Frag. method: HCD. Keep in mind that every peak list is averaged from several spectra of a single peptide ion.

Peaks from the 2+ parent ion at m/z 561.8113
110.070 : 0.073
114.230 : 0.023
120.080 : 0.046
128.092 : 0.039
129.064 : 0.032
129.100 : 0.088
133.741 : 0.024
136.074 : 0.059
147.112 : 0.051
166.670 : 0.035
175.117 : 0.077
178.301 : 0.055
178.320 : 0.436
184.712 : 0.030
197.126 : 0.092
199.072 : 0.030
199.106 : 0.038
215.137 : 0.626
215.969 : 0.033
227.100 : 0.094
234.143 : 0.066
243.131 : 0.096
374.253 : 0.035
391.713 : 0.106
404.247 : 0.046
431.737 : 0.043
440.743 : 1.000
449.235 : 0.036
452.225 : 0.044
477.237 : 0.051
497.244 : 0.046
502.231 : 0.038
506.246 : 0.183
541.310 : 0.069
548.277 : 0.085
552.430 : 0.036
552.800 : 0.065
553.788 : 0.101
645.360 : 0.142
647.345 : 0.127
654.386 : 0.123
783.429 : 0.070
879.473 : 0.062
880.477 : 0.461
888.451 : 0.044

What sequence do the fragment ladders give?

The precursor is at m/z 561.8113, its charge is 2+, and its neutral mass is 1121.608 Da.

Start at 19.018 (water plus a proton) and follow the y series from the C-terminus:
y1 147.112: +128.094 = K
y2 234.143: +87.031 = S
y4 404.247: +170.104 = a gap consistent with A + V, or G + L/I
y5 541.310: +137.063 = H
y6 654.386: +113.076 = L/I
y7 783.429: +129.043 = E
y8 880.477: +97.048 = P
From: last y ion; to: whole peptide (MH+); difference: 242.14 = a gap consistent with E + L/I, or K + N

What the steps support is (242.14 Da)PELH(170.104 Da)SK; they leave the rest open. Each L may be isoleucine.

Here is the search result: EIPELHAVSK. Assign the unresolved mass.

EI accounts for the 242.14 gap (calc. 242.127).
AV accounts for the 170.104 gap (calc. 170.106).
Whole peptide: calculated 1121.608 Da, measured 1121.608.

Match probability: 0.99
Fragment matches: imm(H) (110.070), y1-H2O (129.100), y1 (147.112), int PE-CO (199.106), a2 (215.137), int PE (227.100), y2 (234.143), b2 (243.131), y4 (404.247), y8-H2O(2+) (431.737), y8(2+) (440.743), int PELH (477.237), y5 (541.310), int PELHA (548.277), precursor-H2O(2+) (552.800), int PELHAV (647.345), y6 (654.386), y7 (783.429), y8 (880.477)